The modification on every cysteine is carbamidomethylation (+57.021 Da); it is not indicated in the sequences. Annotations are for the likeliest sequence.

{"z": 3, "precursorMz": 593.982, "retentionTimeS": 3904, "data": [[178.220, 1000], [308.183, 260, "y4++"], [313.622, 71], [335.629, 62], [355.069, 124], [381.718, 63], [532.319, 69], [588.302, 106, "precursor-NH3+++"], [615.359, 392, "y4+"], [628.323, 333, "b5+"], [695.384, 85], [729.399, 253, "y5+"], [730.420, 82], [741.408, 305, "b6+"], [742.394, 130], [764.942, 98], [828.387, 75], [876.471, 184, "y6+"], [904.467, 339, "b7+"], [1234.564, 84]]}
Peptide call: RLWGDIYFNPK(gg)TR
Est. probability: 0.90
Runners-up: -
PTMs: a diglycine remnant of ubiquitin on K11 | Molecular formula: C82H122N24O21 | Share of listed intensity explained: 53% | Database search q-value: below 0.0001 | Taxon: Homo sapiens | Order not fixed by the main ion series: R1-D5, P10-R13

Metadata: The sample was sourced from Homo sapiens. Conditions of this sample: strain: HEK293T; material: cells; genotype: mysterin RING finger and ATPase mutant (H4014N/K2426A/K2775A) overexpression; extract: K-ε-GG ubiquitin remnant peptide enrichment. Protease for the digest: trypsin. Recorded with HCD fragmentation (instrument: Orbitrap Fusion Lumos).